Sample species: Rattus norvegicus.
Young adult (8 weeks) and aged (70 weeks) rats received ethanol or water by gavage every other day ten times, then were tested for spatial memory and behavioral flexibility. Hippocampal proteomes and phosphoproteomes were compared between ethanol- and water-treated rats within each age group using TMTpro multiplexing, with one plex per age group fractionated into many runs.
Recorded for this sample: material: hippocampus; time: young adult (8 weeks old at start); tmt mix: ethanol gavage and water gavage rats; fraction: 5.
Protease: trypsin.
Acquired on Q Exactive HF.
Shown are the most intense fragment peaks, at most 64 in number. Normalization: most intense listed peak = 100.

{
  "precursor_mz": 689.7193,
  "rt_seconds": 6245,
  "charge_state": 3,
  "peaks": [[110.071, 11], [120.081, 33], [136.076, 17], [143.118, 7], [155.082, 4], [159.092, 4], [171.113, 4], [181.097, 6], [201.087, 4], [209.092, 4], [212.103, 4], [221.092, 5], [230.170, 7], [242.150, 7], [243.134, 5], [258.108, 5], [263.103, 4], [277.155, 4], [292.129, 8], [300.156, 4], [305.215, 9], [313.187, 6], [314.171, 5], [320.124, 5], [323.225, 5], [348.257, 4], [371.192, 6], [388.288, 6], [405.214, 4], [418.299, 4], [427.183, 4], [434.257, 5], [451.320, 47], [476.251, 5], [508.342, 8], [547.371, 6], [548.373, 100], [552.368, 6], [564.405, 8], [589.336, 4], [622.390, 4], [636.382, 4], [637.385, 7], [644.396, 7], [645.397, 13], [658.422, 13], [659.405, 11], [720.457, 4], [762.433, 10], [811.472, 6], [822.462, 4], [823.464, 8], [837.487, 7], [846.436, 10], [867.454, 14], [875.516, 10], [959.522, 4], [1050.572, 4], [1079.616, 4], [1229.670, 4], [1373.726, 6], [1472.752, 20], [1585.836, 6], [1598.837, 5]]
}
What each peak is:
y1	451.32
y2	548.37
b2	221.09
b3	292.13
b4	405.21
b5	476.25
b6	589.34
b8	846.44
b9	959.52
y3-H2O	658.42
y3-NH3	659.41
y12-NH3++	823.46
b15-H2O	1598.84
int(GI-CO)	143.12
int(GI)	171.11
int(LQ)	242.15
int(EI)	243.13
int(QE)	258.11
int(FD)	263.10
int(ALQ)	313.19
int(FDG)	320.12
int(LQE)	371.19
imm. F	120.08
imm. Y	136.08
tag ion	305.22
Best hit: YGALALQEIFDGIQPK(tmtpro)
Reliability: secure
Modified residues: a TMTpro tag on K16
Calculated monoisotopic mass: 2066.1373 Da
Share of listed intensity explained: 58%
Bonds covered: 9 of 15
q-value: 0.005
Protein match: Exportin-2 (Cse1l, A0ABK0L107)
Organism: Rattus norvegicus